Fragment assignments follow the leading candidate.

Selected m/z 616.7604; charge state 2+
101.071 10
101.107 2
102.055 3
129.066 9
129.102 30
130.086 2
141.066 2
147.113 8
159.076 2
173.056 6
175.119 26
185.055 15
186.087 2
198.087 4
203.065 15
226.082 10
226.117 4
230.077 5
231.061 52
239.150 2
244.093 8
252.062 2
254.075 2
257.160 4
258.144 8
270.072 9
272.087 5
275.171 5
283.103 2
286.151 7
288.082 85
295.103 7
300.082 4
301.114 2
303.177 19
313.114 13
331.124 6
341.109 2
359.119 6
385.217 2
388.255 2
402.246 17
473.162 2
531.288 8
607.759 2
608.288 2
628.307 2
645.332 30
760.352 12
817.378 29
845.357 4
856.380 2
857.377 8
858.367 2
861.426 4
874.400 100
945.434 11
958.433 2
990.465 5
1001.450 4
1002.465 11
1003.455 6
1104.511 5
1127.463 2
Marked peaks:
ion	m/z
y(1) +R	175.119
y(2) +Q	303.177
y(3) +V	402.246
y(4) +E	531.288
y(5) +N	645.332
y(6) +D	760.352
y(7) +G	817.378
y(8) +G	874.400
y(9) +A	945.434
y(10) +G	1002.465
b(2) +DD	231.061
b(3) +G	288.082
b(4) +A	359.119
b(6) +GG	473.162
y(2)-NH3	286.151
y(3)-NH3	385.217
y(5)-NH3	628.307
y(8)-NH3	857.377
b(3)-H2O	270.072
b(4)-H2O	341.109
a(2)	203.065
a(4)	331.124
p-H2O^2	607.759
internal-GA	129.066
internal-DG	173.056
internal-GAG	186.087
internal-NE-H2O	226.082
internal-DN	230.077
internal-NE	244.093
internal-DGAG	301.114
immonium Q	101.071
immonium E	102.055
Likeliest peptide: DDGAGGDNEVQR
Reliability: firm, 99%
Chemical formula: C46H73N17O23; Monoisotopic mass: 1231.5065 Da; Cleavages seen: 10 of 11; Stretches of unproven order: none

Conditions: Species of origin: Homo sapiens. Sample details: run type: fraction series; strain: HCCLM3; material: cells; health: hepatocellular carcinoma; method: Q Exactive, data-dependent LC-MS/MS. Frag. method: HCD.